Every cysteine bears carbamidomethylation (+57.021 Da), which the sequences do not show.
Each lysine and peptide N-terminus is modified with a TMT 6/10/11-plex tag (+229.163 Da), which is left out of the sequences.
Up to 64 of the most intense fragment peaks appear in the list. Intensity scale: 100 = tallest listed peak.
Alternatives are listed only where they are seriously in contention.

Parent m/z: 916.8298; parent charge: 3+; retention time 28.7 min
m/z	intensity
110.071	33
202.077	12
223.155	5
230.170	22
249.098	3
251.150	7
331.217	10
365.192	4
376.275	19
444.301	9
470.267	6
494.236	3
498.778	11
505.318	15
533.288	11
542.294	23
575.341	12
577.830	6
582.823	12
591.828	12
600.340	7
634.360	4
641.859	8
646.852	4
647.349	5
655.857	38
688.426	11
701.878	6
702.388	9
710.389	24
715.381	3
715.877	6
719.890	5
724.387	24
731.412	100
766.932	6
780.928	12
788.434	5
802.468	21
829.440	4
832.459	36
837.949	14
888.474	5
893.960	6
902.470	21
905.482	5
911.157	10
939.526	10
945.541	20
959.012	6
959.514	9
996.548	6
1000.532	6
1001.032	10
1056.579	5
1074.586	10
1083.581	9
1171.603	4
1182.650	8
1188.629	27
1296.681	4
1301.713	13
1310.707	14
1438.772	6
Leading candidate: TIMLNHGSVQHLNELTPEEK (confident, 99%)
PTMs: only the fixed ones
Molecular formula: C114[13C]8H200N30[15N]2O37S
Cleavages seen: 19 of 19
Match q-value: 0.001
Stretches of unproven order: none
Assignments: 731.41 is y4 | 655.86 is b10(2+) | 832.46 is y5 | 110.07 is Imm-H | 1188.63 is y8 | 724.39 is b11(2+) | 542.29 is b8(2+) | 230.17 is intact tag | 802.47 is b5 | 902.47 is b14(2+) | 945.54 is y6 | 376.28 is y1 | 505.32 is y2 | 1310.71 is b10 | 837.95 is b13(2+) | 1301.71 is y9 | 575.34 is b3 | 582.82 is b9-H2O(2+) | 591.83 is b9(2+) | 780.93 is b12(2+) | 498.78 is b7(2+) | 688.43 is b4 | 533.29 is b8-H2O(2+) | 1074.59 is y7 | 911.16 is prec-NH3(3+) | 939.53 is b6 | 331.22 is b1 | 1001.03 is b16-NH3(2+) | 1083.58 is b8 | 959.51 is b15(2+) isotope | 444.30 is b2 | 1182.65 is b9 | 251.15 is HL internal | 959.01 is b15(2+) | 470.27 is b6(2+) | 893.96 is b14-NH3(2+) | 1000.53 is b16-H2O(2+) | 996.55 is b7 | 715.88 is b11-NH3(2+) | 1438.77 is y10 | 905.48 is y14(2+) | 223.16 is HL-CO internal | 1056.58 is y7-H2O | 719.89 is y10(2+) | 647.35 is b10-NH3(2+) | 634.36 is y3 | 829.44 is b13-NH3(2+) | 1171.60 is y8-NH3 | 646.85 is b10-H2O(2+) | 365.19 is LNH internal | 494.24 is HLNE internal | 715.38 is b11-H2O(2+)

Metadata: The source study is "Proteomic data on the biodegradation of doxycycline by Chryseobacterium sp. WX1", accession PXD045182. Taxon: Chryseobacterium sp. P567. Sample details: strain: WX1; material: cells; time: 24 h; medium: doxycycline degradation medium. Enzymatic digestion was performed using trypsin. For these measurements the instrument was Orbitrap Exploris 480 and fragmentation was done by HCD.